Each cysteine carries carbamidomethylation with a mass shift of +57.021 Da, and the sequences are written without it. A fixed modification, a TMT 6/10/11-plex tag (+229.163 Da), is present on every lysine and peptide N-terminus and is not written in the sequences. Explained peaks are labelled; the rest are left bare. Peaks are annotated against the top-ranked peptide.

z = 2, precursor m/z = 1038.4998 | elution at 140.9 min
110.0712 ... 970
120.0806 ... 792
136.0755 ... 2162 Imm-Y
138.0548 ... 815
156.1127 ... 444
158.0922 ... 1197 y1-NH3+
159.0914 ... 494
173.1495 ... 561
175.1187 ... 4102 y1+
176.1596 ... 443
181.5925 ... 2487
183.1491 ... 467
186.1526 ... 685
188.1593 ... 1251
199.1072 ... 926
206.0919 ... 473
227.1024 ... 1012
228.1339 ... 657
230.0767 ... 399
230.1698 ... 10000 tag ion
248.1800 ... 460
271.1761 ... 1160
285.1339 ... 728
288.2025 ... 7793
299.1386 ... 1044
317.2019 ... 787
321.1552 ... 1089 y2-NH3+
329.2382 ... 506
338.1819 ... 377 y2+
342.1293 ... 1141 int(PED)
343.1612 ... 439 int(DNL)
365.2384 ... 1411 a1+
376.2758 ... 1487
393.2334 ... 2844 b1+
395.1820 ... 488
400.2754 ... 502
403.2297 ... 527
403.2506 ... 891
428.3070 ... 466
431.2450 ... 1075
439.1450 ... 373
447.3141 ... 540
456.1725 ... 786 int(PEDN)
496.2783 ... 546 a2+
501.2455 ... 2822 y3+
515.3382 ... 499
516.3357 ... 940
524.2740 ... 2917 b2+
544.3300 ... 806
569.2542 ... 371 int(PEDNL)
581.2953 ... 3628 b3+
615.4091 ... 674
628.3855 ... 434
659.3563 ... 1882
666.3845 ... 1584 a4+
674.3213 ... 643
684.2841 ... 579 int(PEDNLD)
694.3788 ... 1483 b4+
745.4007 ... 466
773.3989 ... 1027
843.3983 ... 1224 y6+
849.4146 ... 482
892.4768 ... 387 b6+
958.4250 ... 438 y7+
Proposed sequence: YMGLPTPEDNLDYYR 99%
Modified residues: only the fixed ones
Molecular formula: C91[13C]4H139N20[15N]O29S
Bond coverage: 10 of 14
Residues whose order the peaks leave open: P5-T6, P7-E8, N10-D12

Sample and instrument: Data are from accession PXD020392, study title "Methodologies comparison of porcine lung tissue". Source species: Sus scrofa domesticus. Conditions of this sample: material: lung tissue; tmt mix: control and hydrogen sulfide inhalation lung samples; fraction: fraction 4. The proteins underwent trypsin digestion. Precursors were fragmented using HCD; instrument: Orbitrap Fusion Lumos.